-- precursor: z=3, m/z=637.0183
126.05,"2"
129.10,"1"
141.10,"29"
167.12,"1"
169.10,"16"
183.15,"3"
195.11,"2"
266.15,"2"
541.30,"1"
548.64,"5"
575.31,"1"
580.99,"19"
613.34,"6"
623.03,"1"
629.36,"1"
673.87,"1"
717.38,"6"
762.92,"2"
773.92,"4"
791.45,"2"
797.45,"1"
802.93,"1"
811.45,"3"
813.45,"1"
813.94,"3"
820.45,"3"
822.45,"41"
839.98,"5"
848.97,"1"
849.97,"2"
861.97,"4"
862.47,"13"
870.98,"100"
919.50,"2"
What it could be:
  APPPISGGGYRARPAKAAAT (0.90)
PTMs: none
Chemical formula: C84H137N27O24
Error: +0.0 ppm
Cleavages seen: 7 of 19
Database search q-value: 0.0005
Protein match: Fibrinogen beta chain (FGB, P02675)
Residues: 62-81
Measured neutral mass: 1908.033 Da
Fragment ions:
126.05,"2" <unassigned>
129.10,"1" <unassigned>
141.10,"29" <a2>
167.12,"1" <int. PP-CO>
169.10,"16" <b2>
183.15,"3" <unassigned>
195.11,"2" <int. PP>
266.15,"2" <b3>
541.30,"1" <unassigned>
548.64,"5" <y17+++>
575.31,"1" <unassigned>
580.99,"19" <y18+++>
613.34,"6" <y19+++>
623.03,"1" <unassigned>
629.36,"1" <y7>
673.87,"1" <y14++>
717.38,"6" <y15++>
762.92,"2" <unassigned>
773.92,"4" <y16++>
791.45,"2" <unassigned>
797.45,"1" <unassigned>
802.93,"1" <unassigned>
811.45,"3" <unassigned>
813.45,"1" <y17-H2O++>
813.94,"3" <y17-NH3++>
820.45,"3" <unassigned>
822.45,"41" <y17++>
839.98,"5" <unassigned>
848.97,"1" <unassigned>
849.97,"2" <unassigned>
861.97,"4" <y18-H2O++>
862.47,"13" <y18-NH3++>
870.98,"100" <y18++>
919.50,"2" <y19++>

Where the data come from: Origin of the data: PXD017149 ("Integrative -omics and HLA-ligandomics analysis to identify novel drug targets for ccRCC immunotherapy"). The material is from Homo sapiens. HLA class I (W6/32) and class II (Tü39, L243) peptide complexes immunoaffinity purified from tissue; peptides analysed by reversed-phase nanoLC-MS/MS on LTQ Orbitrap, five technical replicates per sample; Proteome Discoverer search, unspecific cleavage, 5% FDR. Recorded for this sample: material: tumor tissue; clinical group: clear cell renal cell carcinoma; extract: HLA class II peptides (Tü39 and L243 immunoprecipitation). A protease was not used on the sample before the peptides were measured. Data were collected with HCD fragmentation on LTQ Orbitrap.